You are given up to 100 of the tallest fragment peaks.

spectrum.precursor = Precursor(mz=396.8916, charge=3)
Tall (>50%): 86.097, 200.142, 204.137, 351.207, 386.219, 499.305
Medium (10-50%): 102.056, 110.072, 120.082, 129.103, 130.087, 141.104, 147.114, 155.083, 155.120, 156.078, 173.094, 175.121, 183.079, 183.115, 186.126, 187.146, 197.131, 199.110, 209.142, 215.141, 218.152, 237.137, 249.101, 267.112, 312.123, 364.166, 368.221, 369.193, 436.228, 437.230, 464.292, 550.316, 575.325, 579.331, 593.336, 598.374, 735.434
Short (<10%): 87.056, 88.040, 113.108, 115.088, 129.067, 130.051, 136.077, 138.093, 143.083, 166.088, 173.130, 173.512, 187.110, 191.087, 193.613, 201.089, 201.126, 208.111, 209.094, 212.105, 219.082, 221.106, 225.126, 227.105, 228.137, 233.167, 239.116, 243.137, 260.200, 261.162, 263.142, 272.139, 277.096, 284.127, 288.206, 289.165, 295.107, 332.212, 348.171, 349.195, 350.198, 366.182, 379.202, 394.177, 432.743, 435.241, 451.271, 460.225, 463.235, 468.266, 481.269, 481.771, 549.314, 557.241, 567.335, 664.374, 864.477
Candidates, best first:
* NLPEHVLPNR: very strong, 99%
Mods: none
Elemental formula: C52H85N17O15
Calculated mass: 1187.6411 Da
Precursor mass error: +10.0 ppm
From protein: Malate synthase 2 (DAL7, P21826)
Protein positions: 300-309
Observed mass: 1187.653 Da
Stretches of unproven order: N1-L2
Fragment matches: 86.097 -> imm L/I, 87.056 -> a1, 102.056 -> imm E, 110.072 -> imm H, 175.121 -> y1, 193.613 -> y3^2, 200.142 -> a2, 228.137 -> b2, 272.139 -> y2-17, 289.165 -> y2, 348.171 -> internal EHV-18, 364.166 -> internal PEH, 366.182 -> internal EHV, 368.221 -> y6^2, 369.193 -> y3-17, 386.219 -> y3, 432.743 -> y7^2, 436.228 -> b4-18, 463.235 -> internal PEHV, 481.269 -> y8^2, 481.771 -> y8^2 iso1, 499.305 -> y4, 598.374 -> y5, 735.434 -> y6, 864.477 -> y7

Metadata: Species of origin: Saccharomyces cerevisiae. Yeast OrthoRep populations carrying the Arabidopsis methionine synthases AtMS1 or AtMS2 were continuously evolved under rising selenomethionine in methionine-free medium. Label-free untargeted proteomics compared evolved with unevolved (starter) populations of each enzyme to assess target enzyme abundance and host methionine metabolic adaptation. Experimental condition: method: nano C18 LC, Orbitrap Fusion DDA, label-free. The enzyme used for digestion was trypsin. Peptides were fragmented with HCD.